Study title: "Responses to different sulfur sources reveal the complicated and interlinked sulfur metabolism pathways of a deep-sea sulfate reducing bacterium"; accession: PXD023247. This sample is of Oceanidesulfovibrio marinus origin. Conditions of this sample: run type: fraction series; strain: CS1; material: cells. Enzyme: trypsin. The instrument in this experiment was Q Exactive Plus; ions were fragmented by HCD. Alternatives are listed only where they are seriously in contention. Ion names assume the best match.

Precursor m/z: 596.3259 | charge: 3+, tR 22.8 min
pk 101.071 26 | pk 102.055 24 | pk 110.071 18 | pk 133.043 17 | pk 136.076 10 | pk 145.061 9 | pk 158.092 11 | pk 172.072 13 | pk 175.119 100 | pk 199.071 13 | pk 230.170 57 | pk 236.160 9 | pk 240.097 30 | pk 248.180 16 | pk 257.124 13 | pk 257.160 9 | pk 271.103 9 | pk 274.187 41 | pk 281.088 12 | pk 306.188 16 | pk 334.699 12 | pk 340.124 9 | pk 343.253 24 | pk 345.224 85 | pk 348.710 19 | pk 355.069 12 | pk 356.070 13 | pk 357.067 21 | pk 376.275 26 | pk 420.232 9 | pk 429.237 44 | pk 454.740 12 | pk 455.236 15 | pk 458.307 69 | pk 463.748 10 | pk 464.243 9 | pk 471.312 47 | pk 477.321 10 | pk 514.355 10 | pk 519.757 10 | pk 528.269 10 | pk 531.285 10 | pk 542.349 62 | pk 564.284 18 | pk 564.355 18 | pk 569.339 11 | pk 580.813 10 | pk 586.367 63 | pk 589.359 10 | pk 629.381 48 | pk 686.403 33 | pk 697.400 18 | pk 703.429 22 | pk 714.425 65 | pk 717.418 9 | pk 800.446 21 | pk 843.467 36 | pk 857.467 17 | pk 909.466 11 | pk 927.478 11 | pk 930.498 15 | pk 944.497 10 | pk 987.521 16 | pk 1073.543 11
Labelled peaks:
  175.119 y1
  274.187 y2
  345.224 y3
  458.307 y4
  586.367 y5
  714.425 y6
  843.467 y7
  930.498 y8
  987.521 y9
  343.253 b1
  471.312 b2
  542.349 b3
  629.381 b4
  686.403 b5
  800.446 b6
  857.467 b7
  944.497 b8
  1073.543 b9
  158.092 y1-NH3
  257.160 y2-NH3
  569.339 y5-NH3
  697.400 y6-NH3
  927.478 b8-NH3
  514.355 a3
  145.061 int SG
  172.072 int GN
  257.124 int QQ
  101.071 immonium Q
  102.055 immonium E
  230.170 whole tag
Plausible peptides: {"[TMT6plex]-LQASGNGSEQQLAVR": "confident"}
Mods: a TMT 6/10/11-plex tag on the N-terminus
Chemical formula: C71[13C]4H128N23[15N]O26
Theoretical neutral mass: 1785.9536 Da
Matched intensity: 66%
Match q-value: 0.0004
Order not shown by the fragments: none